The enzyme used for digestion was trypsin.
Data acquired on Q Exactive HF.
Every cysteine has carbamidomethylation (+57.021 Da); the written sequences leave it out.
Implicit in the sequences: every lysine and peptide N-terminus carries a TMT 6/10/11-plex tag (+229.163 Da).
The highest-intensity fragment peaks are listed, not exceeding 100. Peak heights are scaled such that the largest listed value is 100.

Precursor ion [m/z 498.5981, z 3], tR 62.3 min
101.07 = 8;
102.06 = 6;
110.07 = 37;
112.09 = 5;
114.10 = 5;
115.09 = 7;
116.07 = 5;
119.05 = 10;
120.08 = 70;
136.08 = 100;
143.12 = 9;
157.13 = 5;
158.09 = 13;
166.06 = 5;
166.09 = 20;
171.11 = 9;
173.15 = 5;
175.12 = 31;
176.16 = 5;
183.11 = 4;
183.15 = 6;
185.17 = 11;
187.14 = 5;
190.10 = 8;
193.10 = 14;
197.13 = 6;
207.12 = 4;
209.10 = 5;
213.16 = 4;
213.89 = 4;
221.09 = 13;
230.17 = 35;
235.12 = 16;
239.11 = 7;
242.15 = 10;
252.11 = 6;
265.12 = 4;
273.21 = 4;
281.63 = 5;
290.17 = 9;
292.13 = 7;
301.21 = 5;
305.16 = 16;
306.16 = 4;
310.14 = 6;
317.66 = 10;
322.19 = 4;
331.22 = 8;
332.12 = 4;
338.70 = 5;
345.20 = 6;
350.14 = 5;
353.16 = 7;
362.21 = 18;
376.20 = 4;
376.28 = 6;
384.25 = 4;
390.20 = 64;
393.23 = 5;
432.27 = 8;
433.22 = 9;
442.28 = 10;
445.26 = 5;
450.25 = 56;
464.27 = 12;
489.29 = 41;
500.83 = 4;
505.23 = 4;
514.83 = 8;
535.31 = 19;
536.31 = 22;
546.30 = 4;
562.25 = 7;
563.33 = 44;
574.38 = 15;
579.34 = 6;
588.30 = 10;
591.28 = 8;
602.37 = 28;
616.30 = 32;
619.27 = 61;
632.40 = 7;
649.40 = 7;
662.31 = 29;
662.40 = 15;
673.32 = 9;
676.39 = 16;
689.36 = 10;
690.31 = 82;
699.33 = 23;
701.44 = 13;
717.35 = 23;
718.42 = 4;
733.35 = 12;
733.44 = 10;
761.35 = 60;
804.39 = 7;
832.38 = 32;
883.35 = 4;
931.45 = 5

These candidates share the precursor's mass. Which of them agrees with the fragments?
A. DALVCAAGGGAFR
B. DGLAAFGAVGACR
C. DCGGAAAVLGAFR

Option C. b and y ions matched to peaks: 5 for A, 2 for B and 15 for C.

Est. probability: 0.99
Ion assignments:
112.09 → Imm-R-NH3
120.08 → Imm-F
158.09 → y1-NH3
175.12 → y1
230.17 → cleaved tag
242.15 → internal AAV
305.16 → y2-NH3
322.19 → y2
345.20 → b1
376.20 → y3-NH3
393.23 → y3
433.22 → y4-NH3
450.25 → y4
505.23 → b2
546.30 → y5-NH3
562.25 → b3
563.33 → y5
591.28 → a4
619.27 → b4
662.31 → a5
662.40 → y6
690.31 → b5
733.35 → a6
733.44 → y7
761.35 → b6
804.39 → a7
832.38 → b7
931.45 → b8